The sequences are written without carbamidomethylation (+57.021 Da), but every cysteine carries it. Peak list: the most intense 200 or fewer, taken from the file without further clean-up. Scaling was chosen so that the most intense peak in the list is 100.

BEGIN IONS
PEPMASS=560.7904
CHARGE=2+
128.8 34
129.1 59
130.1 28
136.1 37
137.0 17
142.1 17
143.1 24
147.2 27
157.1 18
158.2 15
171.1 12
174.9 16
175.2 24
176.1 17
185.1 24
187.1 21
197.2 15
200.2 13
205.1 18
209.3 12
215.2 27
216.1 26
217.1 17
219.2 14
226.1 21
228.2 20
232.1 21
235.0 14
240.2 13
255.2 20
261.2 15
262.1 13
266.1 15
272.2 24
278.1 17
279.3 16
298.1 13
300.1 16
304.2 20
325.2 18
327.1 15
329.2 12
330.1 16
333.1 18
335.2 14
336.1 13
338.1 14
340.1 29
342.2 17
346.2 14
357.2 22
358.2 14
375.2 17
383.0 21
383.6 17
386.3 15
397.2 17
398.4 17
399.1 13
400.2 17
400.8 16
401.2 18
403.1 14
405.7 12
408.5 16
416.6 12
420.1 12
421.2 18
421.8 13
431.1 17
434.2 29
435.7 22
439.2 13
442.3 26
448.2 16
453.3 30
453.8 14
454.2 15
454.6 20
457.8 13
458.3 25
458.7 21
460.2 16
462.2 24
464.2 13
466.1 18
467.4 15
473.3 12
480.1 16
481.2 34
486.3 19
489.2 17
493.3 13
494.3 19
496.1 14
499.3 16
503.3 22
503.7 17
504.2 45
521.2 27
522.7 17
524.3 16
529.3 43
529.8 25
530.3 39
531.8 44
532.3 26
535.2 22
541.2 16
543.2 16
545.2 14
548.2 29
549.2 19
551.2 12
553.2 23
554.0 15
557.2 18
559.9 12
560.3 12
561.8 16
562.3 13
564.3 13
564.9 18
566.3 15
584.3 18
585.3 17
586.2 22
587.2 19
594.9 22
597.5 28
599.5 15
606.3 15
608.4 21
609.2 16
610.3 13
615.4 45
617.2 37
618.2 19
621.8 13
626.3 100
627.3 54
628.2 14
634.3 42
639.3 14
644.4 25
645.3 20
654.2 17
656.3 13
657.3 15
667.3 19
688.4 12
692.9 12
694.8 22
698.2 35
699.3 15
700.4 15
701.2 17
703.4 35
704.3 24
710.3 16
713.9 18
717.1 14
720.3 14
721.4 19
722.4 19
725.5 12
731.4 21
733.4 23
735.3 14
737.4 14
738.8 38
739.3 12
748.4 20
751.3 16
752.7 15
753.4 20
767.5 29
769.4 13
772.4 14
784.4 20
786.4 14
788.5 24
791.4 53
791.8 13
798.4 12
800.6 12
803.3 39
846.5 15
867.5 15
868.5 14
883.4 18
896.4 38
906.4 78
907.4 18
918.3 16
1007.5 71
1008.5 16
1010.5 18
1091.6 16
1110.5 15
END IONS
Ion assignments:
m/z 147.2: y1 +K
m/z 262.1: y2 +D
m/z 375.2: y3 +I
m/z 791.4: y7
m/z 906.4: y8 +D
m/z 1007.5: y9 +T
m/z 215.2: b2 +IT
m/z 330.1: b3 +D
m/z 129.1: y1-H2O
m/z 187.1: a2
m/z 504.2: y4 or b5
m/z 617.2: y5 or b6
m/z 907.4: y8 M+1
m/z 1008.5: y9 M+1
Top hit: ITDSSIEIDK [highly likely]
Modified residues: none
Monoisotopic mass: 1119.5659 Da
Explained intensity: 12%
Cleavages seen: 6 of 9
Source protein: Imidazole glycerol phosphate synthase subunit HisH (hisH, Q113E7)
Protein positions: 30-39
Species: Trichodesmium erythraeum
Measured neutral mass: 1119.566 Da

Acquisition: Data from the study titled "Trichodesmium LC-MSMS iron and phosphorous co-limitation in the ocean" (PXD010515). Organism: Trichodesmium erythraeum IMS101. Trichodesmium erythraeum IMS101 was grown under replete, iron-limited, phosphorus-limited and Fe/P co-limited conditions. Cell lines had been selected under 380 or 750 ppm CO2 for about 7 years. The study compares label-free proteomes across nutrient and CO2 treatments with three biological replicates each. Experimental condition: strain: IMS101. Digestion was done with trypsin. Analysis was carried out on Orbitrap Fusion. Fragment tolerance: 0.5 m/z.